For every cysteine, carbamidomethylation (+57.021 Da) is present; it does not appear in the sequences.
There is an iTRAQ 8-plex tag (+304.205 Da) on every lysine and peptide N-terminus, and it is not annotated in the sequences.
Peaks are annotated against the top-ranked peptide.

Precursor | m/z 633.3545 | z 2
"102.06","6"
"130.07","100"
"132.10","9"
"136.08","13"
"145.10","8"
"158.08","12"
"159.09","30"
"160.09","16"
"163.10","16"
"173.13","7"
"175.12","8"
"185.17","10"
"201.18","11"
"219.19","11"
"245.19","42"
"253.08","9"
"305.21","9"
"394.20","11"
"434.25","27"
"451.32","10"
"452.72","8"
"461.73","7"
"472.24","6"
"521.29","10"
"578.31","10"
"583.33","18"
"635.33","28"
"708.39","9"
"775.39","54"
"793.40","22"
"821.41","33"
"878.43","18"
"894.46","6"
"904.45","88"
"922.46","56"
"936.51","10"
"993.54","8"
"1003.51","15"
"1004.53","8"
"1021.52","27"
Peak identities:
102.06 imm(E)
132.10 y1
159.09 imm(W)
245.19 y2
434.25 b1
521.29 b2
578.31 b3
635.33 b4
821.41 b5
894.46 a6
904.45 b6-H2O
922.46 b6
993.54 a7
1003.51 b7-H2O
1021.52 b7
Call: ESGGWTVIL
Assignment confidence: firm, 99%
Also possible: -
Elemental formula: C51[13C]7H92N13[15N]O17 | Calculated mass: 1264.6970 Da | Precursor error: -2.0 ppm | Matched intensity: 49% | Backbone bonds with an ion: 8 of 8 | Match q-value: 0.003 | Species: Penaeus vannamei | Neutral mass: 1264.694 Da | Termini: one end was not made by the enzyme

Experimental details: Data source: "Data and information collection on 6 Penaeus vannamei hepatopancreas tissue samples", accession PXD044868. The sample comes from Penaeus vannamei. Sample details: material: hepatopancreas; treatment: white spot syndrome virus infection; time: 12 h post infection. Protease: trypsin. Mass spectrometer used: Q Exactive HF.